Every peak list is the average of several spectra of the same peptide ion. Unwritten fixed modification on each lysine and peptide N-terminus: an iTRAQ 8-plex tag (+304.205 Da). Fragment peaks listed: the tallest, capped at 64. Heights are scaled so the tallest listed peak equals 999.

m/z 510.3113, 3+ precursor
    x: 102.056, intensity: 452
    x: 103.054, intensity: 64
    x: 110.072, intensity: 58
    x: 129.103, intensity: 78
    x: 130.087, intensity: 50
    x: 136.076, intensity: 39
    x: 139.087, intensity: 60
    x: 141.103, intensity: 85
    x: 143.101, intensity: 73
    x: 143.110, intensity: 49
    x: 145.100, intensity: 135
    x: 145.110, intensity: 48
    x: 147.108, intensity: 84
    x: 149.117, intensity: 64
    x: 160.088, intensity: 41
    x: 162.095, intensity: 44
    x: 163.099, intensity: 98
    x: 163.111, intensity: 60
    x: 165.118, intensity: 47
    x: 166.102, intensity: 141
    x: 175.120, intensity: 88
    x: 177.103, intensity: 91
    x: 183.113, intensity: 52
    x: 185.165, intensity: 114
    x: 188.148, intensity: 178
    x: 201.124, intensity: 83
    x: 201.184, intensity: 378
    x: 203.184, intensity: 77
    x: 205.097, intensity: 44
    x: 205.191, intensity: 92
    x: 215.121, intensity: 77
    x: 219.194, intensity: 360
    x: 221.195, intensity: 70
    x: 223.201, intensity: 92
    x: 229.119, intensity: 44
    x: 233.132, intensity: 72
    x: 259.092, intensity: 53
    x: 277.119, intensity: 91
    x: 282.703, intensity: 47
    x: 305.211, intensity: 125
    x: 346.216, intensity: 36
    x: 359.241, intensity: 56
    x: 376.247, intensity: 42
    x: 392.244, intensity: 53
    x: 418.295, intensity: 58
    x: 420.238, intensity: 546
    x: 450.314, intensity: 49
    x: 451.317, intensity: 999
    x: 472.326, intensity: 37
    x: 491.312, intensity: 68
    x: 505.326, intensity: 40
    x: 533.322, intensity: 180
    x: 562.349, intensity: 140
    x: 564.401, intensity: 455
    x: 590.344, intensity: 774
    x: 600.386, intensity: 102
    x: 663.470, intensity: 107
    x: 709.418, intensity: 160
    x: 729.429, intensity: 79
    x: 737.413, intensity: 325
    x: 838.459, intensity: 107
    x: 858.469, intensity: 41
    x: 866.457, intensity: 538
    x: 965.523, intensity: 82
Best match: DLGFEVIK [99%]
PTMs: only the fixed ones | Chemical formula: C57[13C]14H117N15[15N]2O19 | Calculated monoisotopic mass: 1527.9122 Da | Bond coverage: 7 of 7 | Species: Escherichia coli
Explained peaks:
102.056: immonium E
177.103: internal-GF-CO
201.124: internal-EV-CO
205.097: internal-GF
229.119: internal-EV
277.119: internal-FE
282.703: y2^2+
305.211: tag ion
392.244: a1
420.238: b1
451.317: y1
505.326: a2
533.322: b2
562.349: a3
564.401: y2
590.344: b3
663.470: y3
709.418: a4
737.413: b4
838.459: a5
866.457: b5
965.523: b6

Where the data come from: Source species: Escherichia coli. The method of fragmentation was HCD.